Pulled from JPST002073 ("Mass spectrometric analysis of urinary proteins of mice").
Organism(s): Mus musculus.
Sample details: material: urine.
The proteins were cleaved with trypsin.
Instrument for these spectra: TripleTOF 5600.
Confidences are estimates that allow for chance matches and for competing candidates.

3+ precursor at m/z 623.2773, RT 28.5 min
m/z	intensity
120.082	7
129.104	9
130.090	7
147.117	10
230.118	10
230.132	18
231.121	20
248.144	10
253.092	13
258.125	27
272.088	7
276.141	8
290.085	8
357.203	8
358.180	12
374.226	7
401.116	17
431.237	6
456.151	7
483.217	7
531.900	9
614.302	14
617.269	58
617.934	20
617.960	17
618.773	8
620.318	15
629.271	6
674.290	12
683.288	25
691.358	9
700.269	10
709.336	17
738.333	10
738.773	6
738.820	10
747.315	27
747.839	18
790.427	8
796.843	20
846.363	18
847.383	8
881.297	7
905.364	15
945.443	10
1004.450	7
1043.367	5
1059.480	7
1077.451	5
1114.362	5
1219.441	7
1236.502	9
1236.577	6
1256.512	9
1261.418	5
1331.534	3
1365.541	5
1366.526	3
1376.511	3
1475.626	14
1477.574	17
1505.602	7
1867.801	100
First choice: QFVQEC[Carbamidomethyl]MVHDC[Carbamidomethyl]SLSK
Match confidence: probable
Next best: nothing close
PTMs: carbamidomethylation on C6 and carbamidomethylation on C11; Explained intensity: 51%; Backbone bonds with an ion: 6 of 14; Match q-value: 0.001; Taxon: Mus musculus
Annotation: 846.363 is y7 | 945.443 is y8 | 1236.502 is y10 | 618.773 is y10++ | 1365.541 is y11 | 683.288 is y11++ | 747.315 is y12++ | 796.843 is y13++ | 1059.480 is y9-NH3 | 674.290 is y11-H2O++ | 1475.626 is y12-H2O | 258.125 is b2-H2O | 358.180 is b3-NH3 | 614.302 is b5-H2O | 905.364 is b7-H2O | 1004.450 is b8-H2O | 1256.512 is b10-H2O | 248.144 is a2 | 617.269 is p-H2O+++ | 1867.801 is p | 120.082 is imm(F)